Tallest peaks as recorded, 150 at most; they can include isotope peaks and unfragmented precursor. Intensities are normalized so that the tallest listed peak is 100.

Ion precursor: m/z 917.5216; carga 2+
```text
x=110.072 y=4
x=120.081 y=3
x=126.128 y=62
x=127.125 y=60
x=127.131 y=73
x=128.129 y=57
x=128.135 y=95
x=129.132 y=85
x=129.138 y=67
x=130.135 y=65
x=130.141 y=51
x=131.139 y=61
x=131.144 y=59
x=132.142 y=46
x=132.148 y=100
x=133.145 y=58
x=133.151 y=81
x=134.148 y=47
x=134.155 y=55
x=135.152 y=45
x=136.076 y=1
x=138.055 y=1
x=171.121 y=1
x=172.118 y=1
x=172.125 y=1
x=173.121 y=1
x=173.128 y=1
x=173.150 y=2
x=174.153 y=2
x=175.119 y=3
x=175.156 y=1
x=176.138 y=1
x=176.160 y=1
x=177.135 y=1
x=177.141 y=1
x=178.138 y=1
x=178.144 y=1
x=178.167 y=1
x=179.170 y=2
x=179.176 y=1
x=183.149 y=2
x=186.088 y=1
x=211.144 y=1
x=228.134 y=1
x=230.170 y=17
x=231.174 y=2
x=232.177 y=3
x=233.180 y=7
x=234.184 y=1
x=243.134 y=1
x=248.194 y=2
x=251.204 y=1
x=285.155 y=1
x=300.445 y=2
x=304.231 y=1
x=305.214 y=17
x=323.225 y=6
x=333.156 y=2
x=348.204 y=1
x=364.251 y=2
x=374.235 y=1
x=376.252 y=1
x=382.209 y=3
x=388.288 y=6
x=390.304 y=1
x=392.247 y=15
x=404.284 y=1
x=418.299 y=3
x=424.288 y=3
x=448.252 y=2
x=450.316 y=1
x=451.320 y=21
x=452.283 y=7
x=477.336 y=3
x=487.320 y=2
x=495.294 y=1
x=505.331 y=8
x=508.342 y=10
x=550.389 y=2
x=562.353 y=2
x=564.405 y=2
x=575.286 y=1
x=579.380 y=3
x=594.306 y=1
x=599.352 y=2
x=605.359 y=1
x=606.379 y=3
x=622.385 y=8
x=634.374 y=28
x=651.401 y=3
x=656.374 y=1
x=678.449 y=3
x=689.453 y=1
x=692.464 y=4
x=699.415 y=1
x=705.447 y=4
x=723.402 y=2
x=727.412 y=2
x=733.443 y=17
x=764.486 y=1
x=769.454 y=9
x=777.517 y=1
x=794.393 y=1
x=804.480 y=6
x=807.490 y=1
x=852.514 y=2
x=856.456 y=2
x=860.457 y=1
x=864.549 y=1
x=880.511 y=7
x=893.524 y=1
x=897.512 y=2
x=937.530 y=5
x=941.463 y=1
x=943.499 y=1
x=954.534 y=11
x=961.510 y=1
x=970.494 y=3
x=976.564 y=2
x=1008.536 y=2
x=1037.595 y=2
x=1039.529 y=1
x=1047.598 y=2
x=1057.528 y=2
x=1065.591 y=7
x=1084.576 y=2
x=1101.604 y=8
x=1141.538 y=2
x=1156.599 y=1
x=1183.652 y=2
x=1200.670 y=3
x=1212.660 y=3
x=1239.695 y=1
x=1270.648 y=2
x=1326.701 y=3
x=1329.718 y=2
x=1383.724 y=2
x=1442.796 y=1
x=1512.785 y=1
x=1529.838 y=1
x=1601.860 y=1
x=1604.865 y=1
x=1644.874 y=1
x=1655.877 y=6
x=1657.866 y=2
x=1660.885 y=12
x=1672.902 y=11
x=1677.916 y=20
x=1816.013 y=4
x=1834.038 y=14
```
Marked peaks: {"451.320": "y1", "508.342": "y2", "622.385": "y3", "769.454": "y4", "897.512": "y5", "954.534": "y6", "1101.604": "y7", "1200.670": "y8", "1329.718": "y9", "1442.796": "y10", "392.247": "b1", "505.331": "b2", "634.374": "b3", "733.443": "b4", "880.511": "b5", "937.530": "b6", "1065.591": "b7", "1212.660": "b8", "1326.701": "b9", "1383.724": "b10", "605.359": "y3-NH3", "1084.576": "y7-NH3", "1183.652": "y8-NH3", "487.320": "b2-H2O", "364.251": "a1", "477.336": "a2", "606.379": "a3", "705.447": "a4", "852.514": "a5", "1037.595": "a7", "1834.038": "p", "186.088": "int(GQ)", "243.134": "int(IE)", "333.156": "int(FGQ)", "120.081": "F immonium", "305.214": "intact tag", "126.128": "tag reporter", "127.125": "tag reporter", "127.131": "tag reporter", "128.129": "tag reporter", "128.135": "tag reporter", "129.132": "tag reporter", "129.138": "tag reporter", "130.135": "tag reporter", "130.141": "tag reporter", "131.139": "tag reporter", "131.144": "tag reporter", "132.142": "tag reporter", "132.148": "tag reporter", "133.145": "tag reporter", "133.151": "tag reporter", "134.148": "tag reporter", "134.155": "tag reporter", "135.152": "tag reporter"}
Putative peptide: [TMTpro]-SIEVFGQFNGK[TMTpro]
Assignment confidence: 99%
Elemental formula: C72[13C]14H134N16[15N]4O23
Monoisotopic mass: 1833.0282 Da
From protein: Complement component C9 (C9, P02748)
Neutral mass: 1833.029 Da
Residues the ladder does not order: none

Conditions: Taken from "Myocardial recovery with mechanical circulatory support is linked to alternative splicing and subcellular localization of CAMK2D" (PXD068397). Species: Homo sapiens. The study seeks molecular signatures of myocardial recovery (reverse remodeling) after left ventricular assist device support in heart failure. Paired pre- and post-LVAD myocardial samples from responders and non-responders, plus non-failing control hearts, were profiled by RNA-seq and TMT proteomics and phosphoproteomics, with follow-up in rodent cardiomyocytes and engineered heart tissues. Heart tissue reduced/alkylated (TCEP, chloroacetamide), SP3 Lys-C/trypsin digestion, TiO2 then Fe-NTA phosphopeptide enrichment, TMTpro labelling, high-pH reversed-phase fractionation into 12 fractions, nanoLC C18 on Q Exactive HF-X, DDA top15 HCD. Digestion was done with trypsin. For these measurements the instrument was Q Exactive HF-X. Charge deconvolution was applied to those fragments whose charge was readable.